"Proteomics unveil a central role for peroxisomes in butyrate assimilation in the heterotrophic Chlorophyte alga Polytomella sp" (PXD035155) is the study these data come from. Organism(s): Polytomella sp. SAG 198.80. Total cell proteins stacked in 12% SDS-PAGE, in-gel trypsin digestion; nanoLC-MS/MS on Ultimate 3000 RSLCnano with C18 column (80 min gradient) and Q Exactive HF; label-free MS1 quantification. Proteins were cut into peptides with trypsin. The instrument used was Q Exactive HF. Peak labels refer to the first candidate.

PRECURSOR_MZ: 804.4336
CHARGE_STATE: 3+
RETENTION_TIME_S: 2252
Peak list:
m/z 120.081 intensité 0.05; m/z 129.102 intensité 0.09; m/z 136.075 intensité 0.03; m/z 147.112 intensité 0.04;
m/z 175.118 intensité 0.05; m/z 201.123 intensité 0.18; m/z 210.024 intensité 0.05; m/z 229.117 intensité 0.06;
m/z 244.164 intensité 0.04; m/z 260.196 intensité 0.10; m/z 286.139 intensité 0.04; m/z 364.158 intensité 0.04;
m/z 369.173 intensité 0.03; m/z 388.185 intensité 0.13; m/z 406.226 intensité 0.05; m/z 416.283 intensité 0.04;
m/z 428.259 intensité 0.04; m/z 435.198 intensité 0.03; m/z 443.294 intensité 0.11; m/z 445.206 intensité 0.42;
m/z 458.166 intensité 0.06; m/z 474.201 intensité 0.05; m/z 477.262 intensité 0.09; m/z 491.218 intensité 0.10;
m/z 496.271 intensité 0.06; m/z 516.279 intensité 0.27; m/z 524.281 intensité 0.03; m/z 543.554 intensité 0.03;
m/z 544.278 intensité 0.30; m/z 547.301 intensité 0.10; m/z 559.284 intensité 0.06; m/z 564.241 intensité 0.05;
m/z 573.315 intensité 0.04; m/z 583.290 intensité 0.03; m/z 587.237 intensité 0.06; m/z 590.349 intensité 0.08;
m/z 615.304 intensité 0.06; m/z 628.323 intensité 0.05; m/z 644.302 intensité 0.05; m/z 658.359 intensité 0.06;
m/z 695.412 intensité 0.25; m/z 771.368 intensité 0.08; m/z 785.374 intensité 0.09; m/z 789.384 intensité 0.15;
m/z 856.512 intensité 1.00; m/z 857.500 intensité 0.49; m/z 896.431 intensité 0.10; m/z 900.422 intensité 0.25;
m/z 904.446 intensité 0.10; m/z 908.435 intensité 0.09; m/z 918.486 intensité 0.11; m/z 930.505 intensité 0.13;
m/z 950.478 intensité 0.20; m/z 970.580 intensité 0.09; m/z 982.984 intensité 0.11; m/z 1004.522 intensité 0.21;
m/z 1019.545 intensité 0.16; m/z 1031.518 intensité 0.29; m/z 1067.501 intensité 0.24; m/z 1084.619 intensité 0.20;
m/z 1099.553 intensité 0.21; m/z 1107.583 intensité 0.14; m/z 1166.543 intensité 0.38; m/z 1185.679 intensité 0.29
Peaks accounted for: 120.08: imm. F, 129.10: y1-18, 147.11: y1, 201.12: a2, 229.12: b2, 286.14: b3, 369.17: b4-18, 406.23: y4, 477.26: y5, 573.32: y6-17, 590.35: y6, 644.30: b7-18, 857.50: y9, 970.58: y10, 1004.52: y20-17^2, 1084.62: y11, 1185.68: y12
Candidate: DIGTAGFKPNPQTNLGPILASTAK (0.90)
Elemental formula: C107H175N29O34 | Matched intensity: 24% | Cleavages seen: 10 of 23 | Order not fixed by the main ion series: D1-I2, T4-Q12, G16-I18, S21-A23